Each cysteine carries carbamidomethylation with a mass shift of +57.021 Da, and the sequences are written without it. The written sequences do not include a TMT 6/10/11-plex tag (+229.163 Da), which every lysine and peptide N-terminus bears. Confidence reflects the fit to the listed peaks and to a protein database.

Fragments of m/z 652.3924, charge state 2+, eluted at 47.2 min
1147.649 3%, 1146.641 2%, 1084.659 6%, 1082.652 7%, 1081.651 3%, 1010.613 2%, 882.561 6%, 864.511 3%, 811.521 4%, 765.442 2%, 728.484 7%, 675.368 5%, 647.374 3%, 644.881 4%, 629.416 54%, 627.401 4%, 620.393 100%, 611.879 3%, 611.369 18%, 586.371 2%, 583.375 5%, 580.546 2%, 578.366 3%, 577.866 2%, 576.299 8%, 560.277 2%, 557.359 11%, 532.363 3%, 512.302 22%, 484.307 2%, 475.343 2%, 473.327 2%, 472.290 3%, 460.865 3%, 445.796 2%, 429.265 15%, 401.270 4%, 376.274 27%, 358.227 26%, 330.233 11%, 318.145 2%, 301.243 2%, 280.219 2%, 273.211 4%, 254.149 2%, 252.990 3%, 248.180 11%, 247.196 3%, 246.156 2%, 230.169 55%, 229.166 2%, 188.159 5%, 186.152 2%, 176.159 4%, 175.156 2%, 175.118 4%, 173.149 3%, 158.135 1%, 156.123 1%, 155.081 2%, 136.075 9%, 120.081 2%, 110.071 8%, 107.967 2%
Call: QAM(ox)VPGVK
Confidence: 99%
Other possibilities: -
Modified residues: oxidation on M3; Chemical formula: C52[13C]8H104N12[15N]2O15S; Error: -2.5 ppm; Organism: Mus musculus; Residues the ladder does not order: none
Interpreted peaks: y(1) at 376.274, y(2) at 475.343, y(3) at 532.363, y(4) at 629.416, y(5) at 728.484, b(1) at 358.227, b(2) at 429.265, b(3) at 576.299, b(4) at 675.368, y(6)-CH4SO at 811.521, y(7)-CH4SO at 882.561, b(3)-CH4SO at 512.302, b(4)-CH4SO at 611.369, b(6)-CH4SO at 765.442, b(7)-CH4SO at 864.511, a(1) at 330.233, a(2) at 401.270, a(4) at 647.374, parent-CH4SO++ at 620.393, int(VPG) at 254.149, int(AM(ox)V) at 318.145, whole tag at 230.169

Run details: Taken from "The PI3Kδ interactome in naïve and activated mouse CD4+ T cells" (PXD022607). The sample analysed here came from Mus musculus. Sample conditions: material: CD4+ T cell blasts; extract: streptavidin affinity purification; mixed: p110δ-AviTag vs control pull-down, unstimulated vs TCR-stimulated. For digestion, trypsin was used. Instrument: Q Exactive Plus; fragmentation: HCD.